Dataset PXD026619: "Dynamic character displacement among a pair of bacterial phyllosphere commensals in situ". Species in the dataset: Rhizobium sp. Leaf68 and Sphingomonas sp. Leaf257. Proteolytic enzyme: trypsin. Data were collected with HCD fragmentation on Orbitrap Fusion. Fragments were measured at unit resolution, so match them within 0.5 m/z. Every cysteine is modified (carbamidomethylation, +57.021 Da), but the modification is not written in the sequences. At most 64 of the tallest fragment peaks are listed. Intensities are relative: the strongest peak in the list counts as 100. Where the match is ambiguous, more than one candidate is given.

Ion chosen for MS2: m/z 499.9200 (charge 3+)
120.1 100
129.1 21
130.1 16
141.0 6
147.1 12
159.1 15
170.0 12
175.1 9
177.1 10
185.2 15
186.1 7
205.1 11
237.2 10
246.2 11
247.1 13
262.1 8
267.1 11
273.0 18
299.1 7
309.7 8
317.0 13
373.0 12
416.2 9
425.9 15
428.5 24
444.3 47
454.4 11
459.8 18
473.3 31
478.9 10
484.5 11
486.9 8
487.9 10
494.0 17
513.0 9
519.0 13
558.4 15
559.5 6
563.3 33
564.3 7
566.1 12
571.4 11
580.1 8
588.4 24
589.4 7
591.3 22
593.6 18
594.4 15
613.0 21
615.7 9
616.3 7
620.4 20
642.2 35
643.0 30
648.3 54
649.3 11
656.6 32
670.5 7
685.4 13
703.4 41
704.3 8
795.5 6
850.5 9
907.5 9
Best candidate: RSEAFGFDDGRLK
Assignment confidence: 99%
Chemical formula: C65H100N20O21 | Calculated mass: 1496.7372 Da | Precursor mass error: +0.7 ppm | Matched intensity: 49% | Bonds covered: 8 of 12 | Source protein: Metalloprotease TldD (tldD, A0A7Y7QUV5) | Residues: 43-55 | Precursor neutral mass: 1496.738 Da
Peak annotations: 120.1 imm. F; 129.1 a1 or y1-H2O; 147.1 y1; 237.2 y4++; 416.2 y3 or a4; 425.9 y7++; 444.3 b4; 454.4 y8++; 473.3 y4; 494.0 parent-H2O+++; 563.3 y10++; 571.4 y5-NH3; 588.4 y5; 589.4 y5 iso1; 591.3 b5; 648.3 b6; 649.3 b6 iso1; 685.4 y6-H2O; 703.4 y6; 704.3 y6 iso1; 795.5 b7; 850.5 y7; 907.5 y8